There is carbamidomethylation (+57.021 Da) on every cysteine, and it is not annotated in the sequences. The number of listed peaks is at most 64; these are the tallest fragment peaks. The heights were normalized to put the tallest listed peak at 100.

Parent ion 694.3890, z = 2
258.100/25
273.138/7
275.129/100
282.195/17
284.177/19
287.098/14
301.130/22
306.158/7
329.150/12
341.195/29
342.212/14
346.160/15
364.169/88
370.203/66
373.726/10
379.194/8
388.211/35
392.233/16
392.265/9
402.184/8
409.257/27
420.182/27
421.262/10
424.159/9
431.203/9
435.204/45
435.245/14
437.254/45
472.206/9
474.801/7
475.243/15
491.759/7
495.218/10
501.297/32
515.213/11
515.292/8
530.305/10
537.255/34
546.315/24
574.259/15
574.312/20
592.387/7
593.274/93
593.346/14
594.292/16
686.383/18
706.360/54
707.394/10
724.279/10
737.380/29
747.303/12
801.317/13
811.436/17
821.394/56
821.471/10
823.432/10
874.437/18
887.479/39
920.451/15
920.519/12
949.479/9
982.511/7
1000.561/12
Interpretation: HHIIGQYVVGHK (0.99)
Monoisotopic mass: 1386.7521 Da | Cleavages seen: 6 of 11 | Protein: Predicted protein (LOC123425075, F2CRR9) | Position in protein: 95-106 | Protein's organism: Hordeum vulgare | Neutral mass: 1386.763 Da
Labelled peaks: 275.129 [b2], 284.177 [y2], 341.195 [y3], 370.203 [b3-H2O], 388.211 [b3], 421.262 [internal HIIG], 501.297 [b4], 515.292 [b9-H2O^2+], 686.383 [b6], 887.479 [y8], 1000.561 [y9]

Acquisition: The sample is from Hordeum vulgare. The study characterises the proteome of barley mitotic metaphase chromosomes purified by flow cytometric sorting, testing several nuclease-assisted protein extraction and peptide fractionation protocols. Enrichment of chromosomal proteins was assessed against the original root-tip homogenate and the chromosome-depleted fraction. Enzyme used for proteolysis: trypsin. The mass spectrometer used for acquisition was maXis.